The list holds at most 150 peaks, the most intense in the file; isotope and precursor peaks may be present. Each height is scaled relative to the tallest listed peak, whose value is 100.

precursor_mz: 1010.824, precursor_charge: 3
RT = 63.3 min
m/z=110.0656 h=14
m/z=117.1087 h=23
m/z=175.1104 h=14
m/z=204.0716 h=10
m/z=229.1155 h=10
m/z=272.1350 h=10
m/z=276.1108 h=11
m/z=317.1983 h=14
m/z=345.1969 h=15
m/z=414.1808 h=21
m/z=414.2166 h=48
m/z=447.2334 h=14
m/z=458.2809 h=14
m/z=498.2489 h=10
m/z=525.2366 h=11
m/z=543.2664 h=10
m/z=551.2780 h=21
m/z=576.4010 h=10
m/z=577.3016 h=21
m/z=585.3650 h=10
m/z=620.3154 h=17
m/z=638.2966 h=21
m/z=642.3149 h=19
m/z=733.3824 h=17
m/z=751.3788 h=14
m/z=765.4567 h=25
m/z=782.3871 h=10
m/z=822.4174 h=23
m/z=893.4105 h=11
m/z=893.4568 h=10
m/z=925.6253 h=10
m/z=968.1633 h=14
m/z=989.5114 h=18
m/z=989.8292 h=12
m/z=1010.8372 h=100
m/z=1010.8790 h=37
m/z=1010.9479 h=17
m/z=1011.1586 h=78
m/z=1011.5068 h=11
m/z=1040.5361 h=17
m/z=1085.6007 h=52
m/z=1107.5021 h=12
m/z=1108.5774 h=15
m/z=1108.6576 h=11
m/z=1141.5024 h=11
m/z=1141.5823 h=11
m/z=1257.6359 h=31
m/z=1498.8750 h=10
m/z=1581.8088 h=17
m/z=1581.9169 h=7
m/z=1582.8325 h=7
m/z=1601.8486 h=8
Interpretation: [iTRAQ4plex]-GPDHSLAAFSGHM[Oxidation]QLGDTLSM[Oxidation]LGQIDR
Confidence in the match: good, 90%
PTMs: an iTRAQ 4-plex tag on the N-terminus, oxidation on M13 and oxidation on M21 | Chemical formula: C125[13C]3H204N37[15N]O43S2 | Intensity explained: 25% | Residues whose order the peaks leave open: G1-D3, S10-R27
Assigned peaks:
- b3, 414.2166
- y12-CH4SO, 1257.6359
- tag reporter, 117.1087
- b7, 822.4174
- b4, 551.2780
- b5, 638.2966
- b6-H2O, 733.3824
- b9, 1040.5361
- b8^2, 447.2334
- b6, 751.3788
- y2-H2O, 272.1350
- b8, 893.4568

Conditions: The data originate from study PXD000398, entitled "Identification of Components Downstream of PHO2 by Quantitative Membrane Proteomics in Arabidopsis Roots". The biological material was derived from Arabidopsis thaliana. Experimental condition: material: root; fraction: SCX fraction 48. Proteins were cut into peptides with trypsin. The measurements were made on TripleTOF 5600.